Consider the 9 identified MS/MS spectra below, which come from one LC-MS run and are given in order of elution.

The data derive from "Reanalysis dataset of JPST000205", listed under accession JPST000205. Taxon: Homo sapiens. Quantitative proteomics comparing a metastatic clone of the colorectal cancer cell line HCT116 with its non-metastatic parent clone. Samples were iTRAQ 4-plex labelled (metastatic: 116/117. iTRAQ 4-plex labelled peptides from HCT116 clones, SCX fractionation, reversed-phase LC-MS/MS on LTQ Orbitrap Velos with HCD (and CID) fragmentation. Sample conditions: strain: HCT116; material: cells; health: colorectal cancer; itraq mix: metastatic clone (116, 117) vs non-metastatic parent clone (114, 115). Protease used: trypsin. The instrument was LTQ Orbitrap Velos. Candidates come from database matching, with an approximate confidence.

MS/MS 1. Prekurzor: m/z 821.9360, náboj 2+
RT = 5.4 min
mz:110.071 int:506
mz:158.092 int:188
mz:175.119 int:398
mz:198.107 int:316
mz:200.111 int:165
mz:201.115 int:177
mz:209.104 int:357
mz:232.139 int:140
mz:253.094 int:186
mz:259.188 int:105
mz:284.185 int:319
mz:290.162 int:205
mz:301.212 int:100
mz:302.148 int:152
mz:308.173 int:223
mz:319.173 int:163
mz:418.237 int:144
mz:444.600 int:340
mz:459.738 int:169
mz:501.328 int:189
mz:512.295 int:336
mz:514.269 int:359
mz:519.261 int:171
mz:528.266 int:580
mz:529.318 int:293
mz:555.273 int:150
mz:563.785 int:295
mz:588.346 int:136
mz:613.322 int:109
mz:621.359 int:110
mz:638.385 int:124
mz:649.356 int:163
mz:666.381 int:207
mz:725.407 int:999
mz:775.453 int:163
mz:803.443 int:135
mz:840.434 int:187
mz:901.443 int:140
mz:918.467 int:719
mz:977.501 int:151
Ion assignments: y1 +R (175.119), y2 +G (232.139), y3 +S (319.173), y4 +V (418.237), y6 +AV (588.346), y7 +H (725.407), y8 +D (840.434), y9 +H (977.501), b1 +[+144.1021]-R (301.212), b3 +VE (529.318), b4 +H (666.381), b5 +H (803.443), b6 +D (918.467), b6^2+ (459.738), b7^2+ +H (528.266), b8^2+ +A (563.785), b9^2+ +V (613.322), y1-NH3 (158.092), y3-NH3 (302.148), b3-NH3 (512.295), b4-NH3 (649.356), b6-NH3 (901.443), b7-H2O^2+ (519.261), b8-NH3^2+ (555.273), a3 (501.328), a4 (638.385), int HA (209.104), int HD (253.094), int HAV (308.173), imm(H) (110.071)
Proposed peptides: {"[+144.1021]-RVEHHDHAVVSGR": 0.99}
Precursor error: +0.3 ppm

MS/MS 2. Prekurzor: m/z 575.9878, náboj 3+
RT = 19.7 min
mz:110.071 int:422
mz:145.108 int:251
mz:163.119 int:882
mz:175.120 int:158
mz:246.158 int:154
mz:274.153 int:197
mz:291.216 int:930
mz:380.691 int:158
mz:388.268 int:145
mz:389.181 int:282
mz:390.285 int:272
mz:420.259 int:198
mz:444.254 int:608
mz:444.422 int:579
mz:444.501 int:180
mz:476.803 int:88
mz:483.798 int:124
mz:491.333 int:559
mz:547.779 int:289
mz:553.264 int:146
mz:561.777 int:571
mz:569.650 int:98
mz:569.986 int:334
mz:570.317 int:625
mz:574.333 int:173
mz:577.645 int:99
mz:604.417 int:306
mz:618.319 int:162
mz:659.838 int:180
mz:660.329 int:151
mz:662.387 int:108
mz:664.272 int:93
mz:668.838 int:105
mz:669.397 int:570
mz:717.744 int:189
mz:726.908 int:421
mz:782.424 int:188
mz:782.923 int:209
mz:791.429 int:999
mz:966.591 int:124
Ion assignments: y1 +K[+144.1021] (291.216), y2 +V (390.285), y3 +T (491.333), y4 +L (604.417), y8 (966.591), y8^2+ (483.798), y11^2+ +SQR (669.397), y12^2+ +D (726.908), b1 +[+144.1021]-E (274.153), b2 +D (389.181), b5^2+ +SQR (380.691), b9^2+ (561.777), b10^2+ +L (618.319), b11^2+ +T (668.838), b9-NH3^2+ (553.264), b11-H2O^2+ (659.838), b11-NH3^2+ (660.329), a1 (246.158), p-H2O^3+ (569.986), p-NH3^3+ (570.317), imm(H) (110.071)
Proposed peptides: {"[+144.1021]-EDSQRPGAHLTVK[+144.1021]": 0.99}
Precursor error: +0.1 ppm

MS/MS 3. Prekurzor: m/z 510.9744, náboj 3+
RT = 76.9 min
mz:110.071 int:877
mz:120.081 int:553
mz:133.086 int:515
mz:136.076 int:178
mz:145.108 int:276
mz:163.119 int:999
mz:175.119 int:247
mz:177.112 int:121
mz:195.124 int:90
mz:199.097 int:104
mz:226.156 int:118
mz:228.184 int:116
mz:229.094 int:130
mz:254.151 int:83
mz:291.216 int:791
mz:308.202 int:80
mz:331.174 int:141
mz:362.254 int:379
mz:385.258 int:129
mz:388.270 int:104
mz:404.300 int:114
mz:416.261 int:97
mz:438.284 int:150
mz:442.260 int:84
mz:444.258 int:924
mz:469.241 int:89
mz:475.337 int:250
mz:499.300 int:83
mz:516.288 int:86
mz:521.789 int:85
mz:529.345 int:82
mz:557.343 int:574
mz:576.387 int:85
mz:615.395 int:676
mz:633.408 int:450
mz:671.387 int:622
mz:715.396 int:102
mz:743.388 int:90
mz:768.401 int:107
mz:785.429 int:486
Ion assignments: y1 +K[+144.1021] (291.216), y2 +A (362.254), y3 +I (475.337), y4 +T (576.387), y5 +G (633.408), b2 +[+144.1021]-AD (331.174), b3 +L (444.258), b4 +I (557.343), b5 +N (671.387), b6 +N (785.429), y5-H2O (615.395), y5-H2O^2+ (308.202), b6-NH3 (768.401), a3 (416.261), a4 (529.345), int NN (229.094)
Proposed peptides: {"[+144.1021]-ADLINNLGTIAK[+144.1021]": 0.99}
Precursor error: -0.5 ppm

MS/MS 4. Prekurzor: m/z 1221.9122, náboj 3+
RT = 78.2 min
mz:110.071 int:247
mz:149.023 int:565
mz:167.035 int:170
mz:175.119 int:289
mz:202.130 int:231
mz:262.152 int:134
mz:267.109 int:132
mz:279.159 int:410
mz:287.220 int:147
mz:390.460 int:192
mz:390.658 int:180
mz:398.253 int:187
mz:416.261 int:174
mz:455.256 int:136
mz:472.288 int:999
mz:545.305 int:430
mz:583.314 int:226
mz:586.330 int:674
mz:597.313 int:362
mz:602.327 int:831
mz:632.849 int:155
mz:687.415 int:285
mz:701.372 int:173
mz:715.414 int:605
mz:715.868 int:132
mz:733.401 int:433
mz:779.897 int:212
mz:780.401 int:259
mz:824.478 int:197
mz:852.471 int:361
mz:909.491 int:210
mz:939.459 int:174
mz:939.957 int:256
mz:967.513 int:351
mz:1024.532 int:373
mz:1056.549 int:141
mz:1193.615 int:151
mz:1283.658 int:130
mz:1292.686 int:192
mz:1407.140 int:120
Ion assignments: y1 +R (175.119), y2 +S (262.152), y4 +PL (472.288), y5 +N (586.330), y6 +F (733.401), y8 +PH (967.513), y9 +G (1024.532), y12 +TSA (1283.658), b1 +[+144.1021]-G (202.130), b3 +LT (416.261), b4 +E (545.305), b5 +G (602.327), b6 +L (715.414), b7 +H (852.471), b8 +G (909.491), b8^2+ (455.256), b9 +F (1056.549), b10 +H (1193.615), b10^2+ (597.313), b11 +V (1292.686), b13^2+ +HE (779.897), b16^2+ +FGD (939.459), b3-H2O (398.253), a2 (287.220), a6 (687.415), a7 (824.478), int HE (267.109), imm(H) (110.071), b13^2+ isotope (780.401), b16^2+ isotope (939.957)
Proposed peptides: {"[+144.1021]-GLTEGLHGFHVHEFGDNTAGC[+57.0215]TSAGPHFNPLSR": 0.99}
Precursor error: -1.3 ppm

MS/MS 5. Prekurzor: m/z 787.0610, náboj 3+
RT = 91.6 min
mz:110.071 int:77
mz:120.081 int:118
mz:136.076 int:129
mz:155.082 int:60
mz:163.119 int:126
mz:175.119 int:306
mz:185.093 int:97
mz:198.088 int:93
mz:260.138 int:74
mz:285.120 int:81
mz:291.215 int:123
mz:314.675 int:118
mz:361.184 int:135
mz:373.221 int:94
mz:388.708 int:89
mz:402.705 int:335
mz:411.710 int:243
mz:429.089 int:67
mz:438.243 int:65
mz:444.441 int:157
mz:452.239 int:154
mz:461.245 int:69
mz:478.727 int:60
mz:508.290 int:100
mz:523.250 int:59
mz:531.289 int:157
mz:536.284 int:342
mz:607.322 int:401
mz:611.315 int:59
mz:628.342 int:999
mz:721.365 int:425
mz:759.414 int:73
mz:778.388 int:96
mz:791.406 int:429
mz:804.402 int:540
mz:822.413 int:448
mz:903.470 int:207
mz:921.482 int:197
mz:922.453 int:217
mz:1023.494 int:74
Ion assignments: y1 +R (175.119), y3 +AD (361.184), y5 +GI (531.289), y6 +P (628.342), y6^2+ (314.675), y7 +Y (791.406), y8 +M (922.453), y9 +T (1023.494), b1 +[+144.1021]-D (260.138), b2 +L (373.221), b3 +Y (536.284), b4 +A (607.322), b5 +N (721.365), b6 +T (822.413), b7 +V (921.482), y6-NH3 (611.315), b6-H2O (804.402), b7-H2O (903.470), a3 (508.290), int PG (155.082), imm(Y) (136.076)
Proposed peptides: {"[+144.1021]-DLYANTVLSGGTTMYPGIADR": 0.99}
Precursor error: -1.5 ppm

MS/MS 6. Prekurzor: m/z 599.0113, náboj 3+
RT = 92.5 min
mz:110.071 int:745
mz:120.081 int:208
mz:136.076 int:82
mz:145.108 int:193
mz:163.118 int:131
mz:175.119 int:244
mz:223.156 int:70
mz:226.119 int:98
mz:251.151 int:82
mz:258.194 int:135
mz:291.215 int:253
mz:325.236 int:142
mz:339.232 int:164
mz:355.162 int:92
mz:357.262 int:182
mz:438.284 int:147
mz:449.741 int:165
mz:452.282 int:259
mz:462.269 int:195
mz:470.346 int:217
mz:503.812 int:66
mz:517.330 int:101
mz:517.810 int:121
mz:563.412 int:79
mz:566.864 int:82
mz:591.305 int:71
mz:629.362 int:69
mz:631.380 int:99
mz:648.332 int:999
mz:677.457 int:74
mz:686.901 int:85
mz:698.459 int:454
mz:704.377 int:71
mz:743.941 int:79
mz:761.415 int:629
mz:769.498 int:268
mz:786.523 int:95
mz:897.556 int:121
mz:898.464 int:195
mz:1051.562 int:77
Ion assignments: y1 +R (175.119), y4 +STV (462.269), y5 +E (591.305), y6 +G (648.332), y7 +L (761.415), y8^2+ +H (449.741), b1 +[+144.1021]-L (258.194), b2 +V (357.262), b3 +L (470.346), b5 +EV (698.459), b6 +A (769.498), b7 +Q (897.556), b8^2+ +H (517.810), int HL-CO (223.156), int HL (251.151), imm(H) (110.071)
Proposed peptides: {"[+144.1021]-LVLEVAQHLGESTVR": 0.99}
Precursor error: -0.0 ppm

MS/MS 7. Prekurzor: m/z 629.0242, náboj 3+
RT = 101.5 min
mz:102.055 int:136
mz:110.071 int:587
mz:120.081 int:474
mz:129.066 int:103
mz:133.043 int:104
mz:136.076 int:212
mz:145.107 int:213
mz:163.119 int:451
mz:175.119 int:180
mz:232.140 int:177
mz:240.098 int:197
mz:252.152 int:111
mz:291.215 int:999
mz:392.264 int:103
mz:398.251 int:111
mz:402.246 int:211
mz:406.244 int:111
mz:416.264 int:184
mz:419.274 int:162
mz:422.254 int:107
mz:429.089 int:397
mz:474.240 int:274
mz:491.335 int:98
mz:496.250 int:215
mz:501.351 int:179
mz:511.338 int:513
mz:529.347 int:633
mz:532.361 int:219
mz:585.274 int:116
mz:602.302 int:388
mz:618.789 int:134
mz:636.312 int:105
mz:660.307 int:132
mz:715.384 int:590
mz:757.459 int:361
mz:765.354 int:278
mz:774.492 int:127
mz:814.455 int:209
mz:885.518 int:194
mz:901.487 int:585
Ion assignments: y1 +R (175.119), y2 +G (232.140), y4 +NQ (474.240), y5 +Q (602.302), y6 +L (715.384), y7 +V (814.455), y8 +S (901.487), b3 +[+144.1021]-LAS (416.264), b4 +I (529.347), b6 +VE (757.459), b7 +Q (885.518), y5-NH3 (585.274), b3-H2O (398.251), b4-H2O (511.338), a4 (501.351), imm(E) (102.055)
Proposed peptides: {"[+144.1021]-LASIVEQVSVLQNQGR": 0.99}
Precursor error: -2.3 ppm

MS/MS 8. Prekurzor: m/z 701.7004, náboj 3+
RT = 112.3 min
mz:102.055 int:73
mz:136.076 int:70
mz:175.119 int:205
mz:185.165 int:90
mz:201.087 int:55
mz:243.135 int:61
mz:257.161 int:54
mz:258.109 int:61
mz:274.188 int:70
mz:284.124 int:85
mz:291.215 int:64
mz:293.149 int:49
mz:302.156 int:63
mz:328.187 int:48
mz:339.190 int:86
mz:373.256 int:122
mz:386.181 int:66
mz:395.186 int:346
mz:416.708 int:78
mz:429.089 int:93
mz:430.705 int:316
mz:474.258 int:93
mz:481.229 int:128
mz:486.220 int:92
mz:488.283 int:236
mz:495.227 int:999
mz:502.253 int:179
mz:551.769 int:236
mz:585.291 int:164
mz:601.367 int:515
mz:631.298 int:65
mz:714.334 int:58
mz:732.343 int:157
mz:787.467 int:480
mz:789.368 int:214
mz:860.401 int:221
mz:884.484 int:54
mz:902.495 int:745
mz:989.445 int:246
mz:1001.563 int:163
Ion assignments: y1 +R (175.119), y2 +V (274.188), y3 +V (373.256), y4 +D (488.283), y5 +L (601.367), y7 +SV (787.467), y8 +D (902.495), y9 +V (1001.563), b2 +[+144.1021]-GH (339.190), b3 +Y (502.253), b4^2+ +T (302.156), b5 +E (732.343), b6 +G (789.368), b6^2+ (395.186), b7 +A (860.401), b7^2+ (430.705), b8 +E (989.445), b8^2+ (495.227), b9^2+ +L (551.769), y2-NH3 (257.161), y8-H2O (884.484), b4-H2O (585.291), b4-H2O^2+ (293.149), b5-H2O (714.334), b6-H2O^2+ (386.181), b8-H2O^2+ (486.220), a3 (474.258), int AE (201.087), int EL (243.135), int EGA (258.109), int LVD (328.187), imm(E) (102.055), imm(Y) (136.076)
Proposed peptides: {"[+144.1021]-GHYTEGAELVDSVLDVVR": 0.99}
Precursor error: +1.3 ppm

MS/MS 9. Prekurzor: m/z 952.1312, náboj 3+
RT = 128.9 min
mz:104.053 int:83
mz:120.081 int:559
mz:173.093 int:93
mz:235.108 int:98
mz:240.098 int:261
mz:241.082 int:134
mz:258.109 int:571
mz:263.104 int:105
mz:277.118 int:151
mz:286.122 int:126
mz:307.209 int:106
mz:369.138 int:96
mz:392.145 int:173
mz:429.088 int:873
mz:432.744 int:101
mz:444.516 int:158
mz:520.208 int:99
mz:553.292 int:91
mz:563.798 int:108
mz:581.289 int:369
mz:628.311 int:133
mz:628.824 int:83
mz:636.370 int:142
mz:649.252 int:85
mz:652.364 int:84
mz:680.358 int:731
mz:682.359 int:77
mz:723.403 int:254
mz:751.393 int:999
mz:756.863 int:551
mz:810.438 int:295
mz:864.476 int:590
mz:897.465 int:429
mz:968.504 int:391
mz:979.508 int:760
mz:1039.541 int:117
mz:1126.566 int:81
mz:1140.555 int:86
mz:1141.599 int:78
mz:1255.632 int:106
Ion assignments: b3 +[+144.1021]-LC[+57.0215]Y (581.289), b4 +V (680.358), b5 +A (751.393), b6 +L (864.476), b7 +D (979.508), b8 +F (1126.566), b9 +E (1255.632), a3 (553.292), a4 (652.364), a5 (723.403), int AT (173.093), int DF-CO (235.108), int EQ-H2O (240.098), int EQ (258.109), int DF (263.104), int FE (277.118), int DFE (392.145), int DFEQ (520.208), imm(M) (104.053), imm(F) (120.081)
Proposed peptides: {"[+144.1021]-LC[+57.0215]YVALDFEQEM[+15.9949]ATAASSSSLEK[+144.1021]": 0.90}
Precursor error: +2.2 ppm